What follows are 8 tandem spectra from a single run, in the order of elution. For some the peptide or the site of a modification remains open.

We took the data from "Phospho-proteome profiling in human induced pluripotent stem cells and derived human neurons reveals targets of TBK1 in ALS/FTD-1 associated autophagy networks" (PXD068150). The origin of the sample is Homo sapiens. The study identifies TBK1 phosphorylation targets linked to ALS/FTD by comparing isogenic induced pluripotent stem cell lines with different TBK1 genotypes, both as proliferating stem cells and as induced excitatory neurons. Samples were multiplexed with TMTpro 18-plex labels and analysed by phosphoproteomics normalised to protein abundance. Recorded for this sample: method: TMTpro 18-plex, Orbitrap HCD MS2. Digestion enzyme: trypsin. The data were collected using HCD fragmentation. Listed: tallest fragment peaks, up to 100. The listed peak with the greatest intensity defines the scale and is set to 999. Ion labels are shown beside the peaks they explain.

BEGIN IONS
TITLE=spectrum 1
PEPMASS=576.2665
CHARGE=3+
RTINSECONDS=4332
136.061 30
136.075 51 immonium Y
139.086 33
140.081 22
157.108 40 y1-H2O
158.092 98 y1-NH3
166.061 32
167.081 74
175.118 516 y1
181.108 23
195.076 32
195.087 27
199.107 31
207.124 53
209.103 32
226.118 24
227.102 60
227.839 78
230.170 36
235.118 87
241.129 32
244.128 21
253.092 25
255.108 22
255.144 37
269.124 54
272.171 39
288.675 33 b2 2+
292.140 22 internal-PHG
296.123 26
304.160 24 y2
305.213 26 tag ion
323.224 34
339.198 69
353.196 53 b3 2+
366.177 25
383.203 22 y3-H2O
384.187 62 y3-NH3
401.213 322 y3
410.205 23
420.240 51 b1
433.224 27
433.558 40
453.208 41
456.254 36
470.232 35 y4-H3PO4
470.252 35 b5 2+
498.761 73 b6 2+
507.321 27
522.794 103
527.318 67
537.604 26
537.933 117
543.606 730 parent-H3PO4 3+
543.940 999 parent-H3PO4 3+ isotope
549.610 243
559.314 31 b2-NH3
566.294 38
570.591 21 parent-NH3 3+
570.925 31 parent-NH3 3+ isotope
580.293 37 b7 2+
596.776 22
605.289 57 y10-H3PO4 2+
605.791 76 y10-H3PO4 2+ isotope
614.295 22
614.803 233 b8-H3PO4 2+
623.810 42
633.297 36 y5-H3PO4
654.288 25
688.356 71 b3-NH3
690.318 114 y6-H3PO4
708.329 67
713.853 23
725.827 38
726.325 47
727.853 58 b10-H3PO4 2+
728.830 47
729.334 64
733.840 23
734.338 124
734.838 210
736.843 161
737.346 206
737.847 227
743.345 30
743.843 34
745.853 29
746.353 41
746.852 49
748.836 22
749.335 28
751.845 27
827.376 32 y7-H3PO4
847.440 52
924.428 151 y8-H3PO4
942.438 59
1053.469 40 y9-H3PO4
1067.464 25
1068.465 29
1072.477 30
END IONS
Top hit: [TMTpro]-DREPHGYS[Phospho]PER
Chance of being right: 0.99

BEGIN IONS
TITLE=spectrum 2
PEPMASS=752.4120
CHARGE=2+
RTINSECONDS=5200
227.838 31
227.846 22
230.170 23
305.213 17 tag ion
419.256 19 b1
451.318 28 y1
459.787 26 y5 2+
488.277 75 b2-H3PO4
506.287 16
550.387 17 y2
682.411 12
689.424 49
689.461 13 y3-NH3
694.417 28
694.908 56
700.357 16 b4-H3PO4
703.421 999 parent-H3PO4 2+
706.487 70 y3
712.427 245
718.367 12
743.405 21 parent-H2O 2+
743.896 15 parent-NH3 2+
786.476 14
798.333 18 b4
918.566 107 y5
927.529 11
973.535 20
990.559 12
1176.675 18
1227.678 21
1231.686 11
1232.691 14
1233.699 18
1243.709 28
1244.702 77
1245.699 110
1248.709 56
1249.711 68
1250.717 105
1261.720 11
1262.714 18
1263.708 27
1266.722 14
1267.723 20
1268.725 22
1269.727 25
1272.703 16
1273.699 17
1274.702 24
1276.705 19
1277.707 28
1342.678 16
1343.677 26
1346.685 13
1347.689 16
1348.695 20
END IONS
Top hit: [TMTpro]-NS[Phospho]PDRVK[TMTpro]
Chance of being right: 0.99

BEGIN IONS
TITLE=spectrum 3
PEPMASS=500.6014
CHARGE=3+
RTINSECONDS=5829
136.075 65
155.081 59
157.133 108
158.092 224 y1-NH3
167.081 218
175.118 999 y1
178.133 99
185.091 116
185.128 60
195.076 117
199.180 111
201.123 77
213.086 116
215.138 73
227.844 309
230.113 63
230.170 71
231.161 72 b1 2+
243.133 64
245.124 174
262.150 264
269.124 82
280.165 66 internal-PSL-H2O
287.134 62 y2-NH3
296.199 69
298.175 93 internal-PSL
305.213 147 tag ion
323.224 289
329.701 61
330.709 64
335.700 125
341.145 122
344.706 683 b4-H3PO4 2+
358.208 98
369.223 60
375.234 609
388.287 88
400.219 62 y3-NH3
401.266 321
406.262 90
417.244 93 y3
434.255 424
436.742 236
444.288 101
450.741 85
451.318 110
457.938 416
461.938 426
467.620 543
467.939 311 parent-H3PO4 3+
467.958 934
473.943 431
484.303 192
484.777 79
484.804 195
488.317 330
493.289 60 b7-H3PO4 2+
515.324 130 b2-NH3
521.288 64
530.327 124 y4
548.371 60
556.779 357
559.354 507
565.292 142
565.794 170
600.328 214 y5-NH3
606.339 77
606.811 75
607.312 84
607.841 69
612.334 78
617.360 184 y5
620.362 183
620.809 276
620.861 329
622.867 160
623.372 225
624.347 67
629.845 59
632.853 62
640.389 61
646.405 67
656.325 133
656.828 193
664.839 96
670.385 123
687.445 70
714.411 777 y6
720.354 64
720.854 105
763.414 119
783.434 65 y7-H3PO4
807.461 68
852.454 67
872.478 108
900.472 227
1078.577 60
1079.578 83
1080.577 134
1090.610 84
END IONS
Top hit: [TMTpro]-RASS[Phospho]PSLIER
Chance of being right: 0.95
Likely also present: [TMTpro]-LESEHPDQAQAILSR [z=4] - y2 at 262.150; y3 at 375.234; y4 at 488.317; y5 at 559.354; b4 at 763.414; b5 at 900.472

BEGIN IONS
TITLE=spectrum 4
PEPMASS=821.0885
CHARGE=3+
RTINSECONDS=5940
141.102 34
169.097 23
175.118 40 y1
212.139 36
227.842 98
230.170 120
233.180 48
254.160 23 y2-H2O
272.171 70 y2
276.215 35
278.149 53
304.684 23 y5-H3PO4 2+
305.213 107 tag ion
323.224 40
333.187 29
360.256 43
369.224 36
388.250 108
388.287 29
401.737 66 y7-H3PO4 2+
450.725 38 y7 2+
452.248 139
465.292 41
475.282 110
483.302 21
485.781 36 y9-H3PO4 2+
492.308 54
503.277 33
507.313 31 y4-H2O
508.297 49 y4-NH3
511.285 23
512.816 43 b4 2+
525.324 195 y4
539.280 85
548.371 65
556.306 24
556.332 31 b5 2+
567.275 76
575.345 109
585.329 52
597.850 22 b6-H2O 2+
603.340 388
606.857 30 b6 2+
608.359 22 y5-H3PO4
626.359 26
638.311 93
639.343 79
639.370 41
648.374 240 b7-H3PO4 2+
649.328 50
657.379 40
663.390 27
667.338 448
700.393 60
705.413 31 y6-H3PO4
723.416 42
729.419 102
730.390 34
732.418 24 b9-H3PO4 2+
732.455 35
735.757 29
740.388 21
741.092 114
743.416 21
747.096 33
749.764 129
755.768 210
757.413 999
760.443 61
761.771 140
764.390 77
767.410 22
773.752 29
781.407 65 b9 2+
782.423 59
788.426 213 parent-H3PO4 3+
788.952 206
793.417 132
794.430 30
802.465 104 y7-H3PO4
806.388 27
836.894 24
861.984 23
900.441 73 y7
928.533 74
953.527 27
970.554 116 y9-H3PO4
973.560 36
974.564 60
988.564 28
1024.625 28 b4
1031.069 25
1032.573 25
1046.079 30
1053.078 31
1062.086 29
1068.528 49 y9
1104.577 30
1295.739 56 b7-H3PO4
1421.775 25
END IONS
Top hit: [TMTpro]-K[TMTpro]ASESTT[Phospho]PAPPT[Phospho]PRPR
Chance of being right: 0.90

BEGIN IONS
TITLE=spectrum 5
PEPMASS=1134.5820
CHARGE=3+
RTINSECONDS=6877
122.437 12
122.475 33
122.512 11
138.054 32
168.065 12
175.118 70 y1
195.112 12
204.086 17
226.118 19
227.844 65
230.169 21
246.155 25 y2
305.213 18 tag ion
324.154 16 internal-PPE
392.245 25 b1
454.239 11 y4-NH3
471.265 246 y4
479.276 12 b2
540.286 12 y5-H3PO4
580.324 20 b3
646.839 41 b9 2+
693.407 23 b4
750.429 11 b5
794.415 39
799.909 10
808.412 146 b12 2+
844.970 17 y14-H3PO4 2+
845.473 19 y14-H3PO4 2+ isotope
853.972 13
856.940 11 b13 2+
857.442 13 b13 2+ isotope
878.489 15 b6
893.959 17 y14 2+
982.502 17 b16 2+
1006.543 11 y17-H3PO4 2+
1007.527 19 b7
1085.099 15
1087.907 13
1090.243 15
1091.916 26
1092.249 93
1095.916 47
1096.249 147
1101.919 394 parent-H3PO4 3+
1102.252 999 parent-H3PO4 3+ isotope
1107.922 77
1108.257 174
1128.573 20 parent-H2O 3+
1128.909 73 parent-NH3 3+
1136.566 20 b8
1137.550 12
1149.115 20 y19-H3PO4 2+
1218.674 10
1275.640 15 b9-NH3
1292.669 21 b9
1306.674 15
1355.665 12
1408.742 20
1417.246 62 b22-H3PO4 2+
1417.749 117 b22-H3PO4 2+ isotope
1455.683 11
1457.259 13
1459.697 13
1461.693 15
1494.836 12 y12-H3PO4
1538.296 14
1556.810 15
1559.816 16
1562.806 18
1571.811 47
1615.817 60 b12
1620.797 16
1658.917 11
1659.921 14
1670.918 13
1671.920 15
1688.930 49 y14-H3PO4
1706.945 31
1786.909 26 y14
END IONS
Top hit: [TMTpro]-SSTLGQEERPPEPPPGPPSK[TMTpro]SS[Phospho]PQAR
Chance of being right: 0.95

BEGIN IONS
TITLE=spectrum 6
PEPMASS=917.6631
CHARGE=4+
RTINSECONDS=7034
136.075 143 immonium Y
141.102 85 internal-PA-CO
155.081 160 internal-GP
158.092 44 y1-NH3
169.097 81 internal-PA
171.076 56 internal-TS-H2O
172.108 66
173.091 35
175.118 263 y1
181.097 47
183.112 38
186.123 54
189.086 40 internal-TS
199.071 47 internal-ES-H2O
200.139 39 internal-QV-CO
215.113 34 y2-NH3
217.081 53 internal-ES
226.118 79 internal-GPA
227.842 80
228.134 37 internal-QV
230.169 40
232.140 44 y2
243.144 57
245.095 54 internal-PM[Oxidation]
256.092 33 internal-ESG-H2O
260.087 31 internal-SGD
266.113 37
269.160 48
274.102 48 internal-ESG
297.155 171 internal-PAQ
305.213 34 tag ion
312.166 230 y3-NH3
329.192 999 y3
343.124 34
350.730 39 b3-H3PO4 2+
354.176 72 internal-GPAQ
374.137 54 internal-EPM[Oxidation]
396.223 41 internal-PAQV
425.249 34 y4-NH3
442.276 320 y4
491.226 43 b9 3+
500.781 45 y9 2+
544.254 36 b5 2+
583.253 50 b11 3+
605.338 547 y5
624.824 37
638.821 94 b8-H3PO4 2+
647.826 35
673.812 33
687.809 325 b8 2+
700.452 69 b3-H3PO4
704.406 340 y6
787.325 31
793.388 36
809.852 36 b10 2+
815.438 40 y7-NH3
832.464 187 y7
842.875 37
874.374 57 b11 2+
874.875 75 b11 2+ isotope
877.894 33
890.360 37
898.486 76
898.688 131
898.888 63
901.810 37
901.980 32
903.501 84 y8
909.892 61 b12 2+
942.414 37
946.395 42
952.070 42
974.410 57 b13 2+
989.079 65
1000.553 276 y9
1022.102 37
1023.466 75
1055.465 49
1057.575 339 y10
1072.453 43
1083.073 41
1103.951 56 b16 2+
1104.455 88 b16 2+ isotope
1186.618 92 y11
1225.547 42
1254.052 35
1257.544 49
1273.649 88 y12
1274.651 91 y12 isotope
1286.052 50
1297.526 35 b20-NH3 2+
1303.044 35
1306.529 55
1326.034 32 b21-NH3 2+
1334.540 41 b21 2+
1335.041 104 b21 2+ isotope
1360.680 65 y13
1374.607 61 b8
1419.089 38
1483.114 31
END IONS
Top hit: [TMTpro]-RRT[Phospho]C[Carbamidomethyl]ETGEPM[Oxidation]EAESGDTSSEGPAQVYLPGR
Chance of being right: 0.95
Close rivals: [TMTpro]-RRTC[Carbamidomethyl]ET[Phospho]GEPM[Oxidation]EAESGDTSSEGPAQVYLPGR 0.05

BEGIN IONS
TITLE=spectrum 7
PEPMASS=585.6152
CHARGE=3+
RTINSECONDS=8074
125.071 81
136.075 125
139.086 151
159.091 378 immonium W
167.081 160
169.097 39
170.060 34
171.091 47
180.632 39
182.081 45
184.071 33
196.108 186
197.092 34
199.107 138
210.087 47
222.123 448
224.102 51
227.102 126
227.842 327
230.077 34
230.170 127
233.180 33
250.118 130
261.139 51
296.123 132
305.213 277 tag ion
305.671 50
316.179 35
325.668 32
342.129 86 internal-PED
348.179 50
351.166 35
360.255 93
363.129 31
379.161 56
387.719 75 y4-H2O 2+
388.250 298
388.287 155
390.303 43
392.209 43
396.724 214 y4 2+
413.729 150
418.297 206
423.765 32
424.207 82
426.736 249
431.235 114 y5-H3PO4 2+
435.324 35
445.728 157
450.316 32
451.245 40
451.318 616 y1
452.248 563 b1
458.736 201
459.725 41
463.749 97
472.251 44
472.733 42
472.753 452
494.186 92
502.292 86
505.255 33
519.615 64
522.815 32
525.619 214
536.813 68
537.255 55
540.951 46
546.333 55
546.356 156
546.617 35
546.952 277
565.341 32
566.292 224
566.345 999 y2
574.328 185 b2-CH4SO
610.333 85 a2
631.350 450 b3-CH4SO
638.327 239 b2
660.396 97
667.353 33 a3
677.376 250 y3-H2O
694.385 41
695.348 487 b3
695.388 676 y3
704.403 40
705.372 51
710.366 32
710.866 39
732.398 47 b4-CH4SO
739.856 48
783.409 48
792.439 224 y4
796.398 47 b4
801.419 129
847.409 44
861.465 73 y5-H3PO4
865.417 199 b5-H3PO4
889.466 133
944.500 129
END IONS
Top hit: [TMTpro]-M[Oxidation]WGTS[Phospho]PEDK[TMTpro]
Chance of being right: 0.99

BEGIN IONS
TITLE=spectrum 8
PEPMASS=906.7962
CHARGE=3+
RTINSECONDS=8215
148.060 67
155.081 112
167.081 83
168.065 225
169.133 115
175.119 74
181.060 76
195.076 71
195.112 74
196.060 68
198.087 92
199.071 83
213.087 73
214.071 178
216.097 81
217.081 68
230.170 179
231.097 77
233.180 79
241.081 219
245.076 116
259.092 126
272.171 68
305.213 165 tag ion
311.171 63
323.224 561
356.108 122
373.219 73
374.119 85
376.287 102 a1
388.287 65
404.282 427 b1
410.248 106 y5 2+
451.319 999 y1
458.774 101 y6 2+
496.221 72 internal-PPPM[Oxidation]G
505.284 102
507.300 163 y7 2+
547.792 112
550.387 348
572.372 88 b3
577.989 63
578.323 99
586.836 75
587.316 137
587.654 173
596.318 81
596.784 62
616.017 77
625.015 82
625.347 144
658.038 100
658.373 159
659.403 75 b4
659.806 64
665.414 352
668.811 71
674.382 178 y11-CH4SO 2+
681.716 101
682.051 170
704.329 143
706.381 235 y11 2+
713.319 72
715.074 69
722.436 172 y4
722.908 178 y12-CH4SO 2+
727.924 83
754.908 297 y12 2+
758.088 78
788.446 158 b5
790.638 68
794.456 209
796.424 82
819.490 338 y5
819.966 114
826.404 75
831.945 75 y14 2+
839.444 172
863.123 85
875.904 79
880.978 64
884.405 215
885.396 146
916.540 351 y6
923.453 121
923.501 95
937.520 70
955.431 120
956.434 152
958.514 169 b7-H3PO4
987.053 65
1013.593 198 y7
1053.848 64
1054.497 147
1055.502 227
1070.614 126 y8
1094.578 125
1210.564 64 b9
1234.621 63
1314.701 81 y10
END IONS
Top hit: [TMTpro]-VPASETS[Phospho]PGPPPM[Oxidation]GPPPPSSK[TMTpro]
Chance of being right: 0.75
Close rivals: [TMTpro]-VPASET[Phospho]SPGPPPM[Oxidation]GPPPPSSK[TMTpro] 0.25